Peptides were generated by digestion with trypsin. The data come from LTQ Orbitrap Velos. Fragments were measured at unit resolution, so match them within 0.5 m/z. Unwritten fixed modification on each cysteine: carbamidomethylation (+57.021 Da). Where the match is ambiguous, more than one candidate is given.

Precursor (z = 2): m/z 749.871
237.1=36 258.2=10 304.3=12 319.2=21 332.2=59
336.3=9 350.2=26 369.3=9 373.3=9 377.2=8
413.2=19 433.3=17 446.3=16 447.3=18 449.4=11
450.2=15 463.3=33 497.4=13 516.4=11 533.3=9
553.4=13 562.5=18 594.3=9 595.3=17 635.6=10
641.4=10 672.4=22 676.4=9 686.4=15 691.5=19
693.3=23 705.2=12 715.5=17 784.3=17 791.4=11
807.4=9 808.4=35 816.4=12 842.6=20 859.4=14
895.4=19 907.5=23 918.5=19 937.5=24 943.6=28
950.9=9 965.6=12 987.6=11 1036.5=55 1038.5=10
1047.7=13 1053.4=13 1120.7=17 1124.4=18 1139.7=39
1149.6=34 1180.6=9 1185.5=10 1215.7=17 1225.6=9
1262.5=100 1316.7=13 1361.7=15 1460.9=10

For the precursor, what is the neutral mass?
1497.727 Da, from (m/z − 1.00728) × 2.

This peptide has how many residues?
Residue count: 13.

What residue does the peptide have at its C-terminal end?
R, that is, arginine.

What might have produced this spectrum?
HVLIVEDVCDSGR, 0.99

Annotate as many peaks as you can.
1262.5: y11+ | 332.2: b3-H2O+ | 1036.5: y9+ | 237.1: b2+ | 808.4: y7+ | 1149.6: y10+ | 463.3: b4+ | 350.2: b3+ | 937.5: y8+ | 693.3: y6+ | 319.2: y3+ | 691.5: b6+ | 562.5: b5+ | 1361.7: y12+ | 1047.7: b9-H2O+ | 1180.6: b10+ | 594.3: y5+

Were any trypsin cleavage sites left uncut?
Zero.